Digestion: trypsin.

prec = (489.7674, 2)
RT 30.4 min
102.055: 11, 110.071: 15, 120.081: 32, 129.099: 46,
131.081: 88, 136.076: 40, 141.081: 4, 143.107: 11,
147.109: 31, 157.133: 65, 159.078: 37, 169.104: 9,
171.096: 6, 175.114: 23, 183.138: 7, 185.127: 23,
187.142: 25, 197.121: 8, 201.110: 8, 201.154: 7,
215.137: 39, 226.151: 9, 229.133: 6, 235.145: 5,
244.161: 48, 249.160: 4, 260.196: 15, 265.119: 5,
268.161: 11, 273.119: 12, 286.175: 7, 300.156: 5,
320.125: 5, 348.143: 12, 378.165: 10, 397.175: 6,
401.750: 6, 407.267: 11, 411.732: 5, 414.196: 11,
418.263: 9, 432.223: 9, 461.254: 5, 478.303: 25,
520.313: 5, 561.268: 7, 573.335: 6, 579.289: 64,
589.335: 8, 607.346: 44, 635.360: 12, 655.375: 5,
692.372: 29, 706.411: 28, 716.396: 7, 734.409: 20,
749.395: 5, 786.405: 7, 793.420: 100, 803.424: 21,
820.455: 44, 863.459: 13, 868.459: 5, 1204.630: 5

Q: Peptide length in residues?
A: The peptide has 9 residues.

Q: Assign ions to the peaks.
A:
  260.196 y2 +LK
  407.267 y3 +F
  478.303 y4 +A
  607.346 y5 +E
  706.411 y6 +V
  820.455 y7 +N
  159.078 b2 +SA
  273.119 b3 +N
  589.335 y5-H2O
  803.424 y7-NH3
  131.081 a2
  300.156 int(VEA)
  414.196 int(ANVE)
  102.055 Imm-E
  120.081 Imm-F

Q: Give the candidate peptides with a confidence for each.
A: SANVEAFLK, probability 99%
Further peaks fit a co-eluting peptide: AITIFQER (2+, m/z 489.27): b2 185.127, b3 286.175, y3 432.223, y4 579.289, y5 692.372, y6 793.420